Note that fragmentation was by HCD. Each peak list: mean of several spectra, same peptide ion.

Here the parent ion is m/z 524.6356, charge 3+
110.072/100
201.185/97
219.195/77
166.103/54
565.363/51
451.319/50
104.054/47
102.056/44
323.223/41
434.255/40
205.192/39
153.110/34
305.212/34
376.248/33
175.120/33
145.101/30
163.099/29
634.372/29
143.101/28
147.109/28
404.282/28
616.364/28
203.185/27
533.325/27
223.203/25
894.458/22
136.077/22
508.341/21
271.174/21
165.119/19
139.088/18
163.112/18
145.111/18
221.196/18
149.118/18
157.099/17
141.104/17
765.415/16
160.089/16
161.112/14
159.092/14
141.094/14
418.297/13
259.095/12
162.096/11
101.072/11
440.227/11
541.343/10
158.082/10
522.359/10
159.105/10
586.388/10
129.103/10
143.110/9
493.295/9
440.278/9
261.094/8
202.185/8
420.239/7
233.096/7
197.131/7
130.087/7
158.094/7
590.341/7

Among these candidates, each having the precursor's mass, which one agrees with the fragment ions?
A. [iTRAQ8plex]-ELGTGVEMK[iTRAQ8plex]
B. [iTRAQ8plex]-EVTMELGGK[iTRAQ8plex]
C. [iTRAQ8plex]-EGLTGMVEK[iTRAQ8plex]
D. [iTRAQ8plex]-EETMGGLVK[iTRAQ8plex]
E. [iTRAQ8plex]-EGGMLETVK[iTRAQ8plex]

Candidate B, [iTRAQ8plex]-EVTMELGGK[iTRAQ8plex]. b and y ions with a match: 2 for A, 8 for B, 2 for C, 2 for D and 2 for E.

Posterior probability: 99%
Interpreted peaks:
immonium E	102.056
immonium M	104.054
cleaved tag	305.212
b1	434.255
y1	451.319
y2	508.341
b2	533.325
y3	565.363
b3-H2O	616.364
b3	634.372
b4	765.415
b5	894.458